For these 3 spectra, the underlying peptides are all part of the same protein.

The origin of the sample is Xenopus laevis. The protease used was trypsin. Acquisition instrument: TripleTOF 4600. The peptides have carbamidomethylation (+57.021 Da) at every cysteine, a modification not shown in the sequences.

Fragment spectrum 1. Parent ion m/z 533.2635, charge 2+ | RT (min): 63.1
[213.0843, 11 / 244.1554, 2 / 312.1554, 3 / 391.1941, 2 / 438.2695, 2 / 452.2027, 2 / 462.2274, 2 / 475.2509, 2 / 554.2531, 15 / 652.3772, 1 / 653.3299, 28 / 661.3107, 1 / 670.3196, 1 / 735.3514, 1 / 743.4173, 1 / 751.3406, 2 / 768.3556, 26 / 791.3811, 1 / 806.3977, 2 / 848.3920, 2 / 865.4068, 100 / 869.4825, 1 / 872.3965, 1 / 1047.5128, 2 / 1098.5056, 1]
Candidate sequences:
1) SIPDVYSER | 99%
Interpreted peaks: 312.1554 PDV internal | 391.1941 y3 | 554.2531 y4 | 653.3299 y5 | 768.3556 y6 | 848.3920 y7-NH3 | 865.4068 y7

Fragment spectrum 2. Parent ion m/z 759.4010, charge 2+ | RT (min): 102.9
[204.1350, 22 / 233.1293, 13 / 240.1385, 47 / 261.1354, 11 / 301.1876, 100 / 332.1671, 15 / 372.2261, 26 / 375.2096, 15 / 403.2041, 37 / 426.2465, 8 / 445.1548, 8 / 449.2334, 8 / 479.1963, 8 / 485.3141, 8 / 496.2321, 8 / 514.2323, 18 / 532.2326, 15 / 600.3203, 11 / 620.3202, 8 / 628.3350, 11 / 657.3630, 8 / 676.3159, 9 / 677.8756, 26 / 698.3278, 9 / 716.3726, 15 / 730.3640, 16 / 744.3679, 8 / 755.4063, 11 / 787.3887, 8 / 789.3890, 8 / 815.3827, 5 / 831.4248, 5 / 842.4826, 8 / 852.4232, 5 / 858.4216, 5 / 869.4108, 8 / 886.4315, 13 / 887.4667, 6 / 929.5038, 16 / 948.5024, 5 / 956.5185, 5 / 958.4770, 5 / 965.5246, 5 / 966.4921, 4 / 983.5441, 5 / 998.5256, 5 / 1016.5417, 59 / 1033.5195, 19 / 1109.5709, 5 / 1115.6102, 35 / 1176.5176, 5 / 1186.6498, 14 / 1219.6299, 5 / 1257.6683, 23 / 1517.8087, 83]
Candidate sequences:
1) YPAAVSSLEDIAPGK | 99%
Interpreted peaks: 204.1350 y2 | 233.1293 a2 | 240.1385 PAA internal | 301.1876 y3 | 332.1671 b3 | 372.2261 y4 | 375.2096 a4 | 403.2041 b4 | 485.3141 y5 | 677.8756 y14²⁺ | 842.4826 y8 | 929.5038 y9 | 998.5256 y10-H2O | 1016.5417 y10 | 1115.6102 y11 | 1186.6498 y12 | 1257.6683 y13 | 1517.8087 p

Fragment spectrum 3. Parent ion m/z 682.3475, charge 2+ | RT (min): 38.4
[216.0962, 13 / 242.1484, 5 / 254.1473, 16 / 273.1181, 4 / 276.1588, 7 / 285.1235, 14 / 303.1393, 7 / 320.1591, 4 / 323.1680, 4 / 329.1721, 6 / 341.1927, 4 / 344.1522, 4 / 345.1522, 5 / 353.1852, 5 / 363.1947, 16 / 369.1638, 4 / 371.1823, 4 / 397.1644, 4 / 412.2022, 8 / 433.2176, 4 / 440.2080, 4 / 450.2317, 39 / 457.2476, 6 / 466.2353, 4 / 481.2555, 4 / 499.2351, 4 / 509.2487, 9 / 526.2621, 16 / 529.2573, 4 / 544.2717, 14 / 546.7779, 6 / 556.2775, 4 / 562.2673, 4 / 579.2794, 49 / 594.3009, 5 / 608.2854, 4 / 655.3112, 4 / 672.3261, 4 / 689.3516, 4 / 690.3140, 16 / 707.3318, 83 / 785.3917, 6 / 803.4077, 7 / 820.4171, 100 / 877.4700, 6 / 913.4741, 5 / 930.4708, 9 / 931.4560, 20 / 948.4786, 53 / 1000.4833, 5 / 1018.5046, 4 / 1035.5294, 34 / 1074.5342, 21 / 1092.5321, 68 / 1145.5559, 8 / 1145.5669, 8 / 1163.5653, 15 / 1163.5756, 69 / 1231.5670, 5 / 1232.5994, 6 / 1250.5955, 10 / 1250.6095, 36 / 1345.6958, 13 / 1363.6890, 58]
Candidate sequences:
1) ISAGSQLQESSTR | 99%
Interpreted peaks: 216.0962 SQ internal | 242.1484 QL internal | 254.1473 b3-H2O | 273.1181 GSQ internal | 363.1947 y3 | 450.2317 y4 | 466.2353 y8-NH3²⁺ | 509.2487 y9-H2O²⁺ | 526.2621 b6-H2O | 544.2717 b6 | 546.7779 y10²⁺ | 579.2794 y5 | 690.3140 y6-NH3 | 707.3318 y6 | 820.4171 y7 | 930.4708 y8-H2O | 931.4560 y8-NH3 | 948.4786 y8 | 1074.5342 y10-H2O | 1092.5321 y10 | 1145.5559 y11-H2O | 1163.5653 y11 | 1232.5994 y12-H2O | 1250.5955 y12 | 1363.6890 p

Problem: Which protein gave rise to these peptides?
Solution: 2-oxoadipate dehydrogenase complex component E1 (dhtkd1, Q6P286).

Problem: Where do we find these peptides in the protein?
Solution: ISAGSQLQESSTR (39-51), SIPDVYSER (465-473), YPAAVSSLEDIAPGK (780-794).

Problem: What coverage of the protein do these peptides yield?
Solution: 4%, that is 37 of 927 residues.